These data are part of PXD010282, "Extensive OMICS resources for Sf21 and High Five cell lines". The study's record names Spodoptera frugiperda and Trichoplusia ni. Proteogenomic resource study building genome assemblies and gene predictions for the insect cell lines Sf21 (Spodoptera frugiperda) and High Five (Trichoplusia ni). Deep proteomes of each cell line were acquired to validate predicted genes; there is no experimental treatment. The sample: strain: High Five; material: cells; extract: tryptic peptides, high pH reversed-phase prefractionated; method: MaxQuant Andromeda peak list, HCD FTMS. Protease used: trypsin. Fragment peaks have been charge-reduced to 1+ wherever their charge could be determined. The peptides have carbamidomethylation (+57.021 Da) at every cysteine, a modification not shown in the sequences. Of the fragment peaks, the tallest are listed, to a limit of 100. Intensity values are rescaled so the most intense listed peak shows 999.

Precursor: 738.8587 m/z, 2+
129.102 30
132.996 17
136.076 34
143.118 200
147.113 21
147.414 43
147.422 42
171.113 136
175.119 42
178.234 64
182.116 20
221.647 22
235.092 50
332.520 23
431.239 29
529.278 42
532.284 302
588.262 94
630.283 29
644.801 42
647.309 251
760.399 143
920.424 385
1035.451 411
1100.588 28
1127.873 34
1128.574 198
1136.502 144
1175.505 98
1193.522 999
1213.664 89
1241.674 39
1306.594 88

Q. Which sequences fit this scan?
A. GIIGTDCLDTQQR
Match probability: 0.99
Also possible: none

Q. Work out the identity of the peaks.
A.
  143.118 a2
  171.113 b2
  175.119 y1
  431.239 y3
  532.284 y4
  588.262 y10-H2O^2+
  630.283 y5-NH3
  644.801 y11-H2O^2+
  647.309 y5
  760.399 y6
  920.424 y7
  1035.451 y8
  1136.502 y9
  1175.505 y10-H2O
  1193.522 y10
  1306.594 y11

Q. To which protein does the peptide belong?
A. Presequence protease, mitochondrial (LOC113504279, A0A7E5WQ74, Trichoplusia ni), residues 597 to 609 (other genes whose proteins hold it: 1).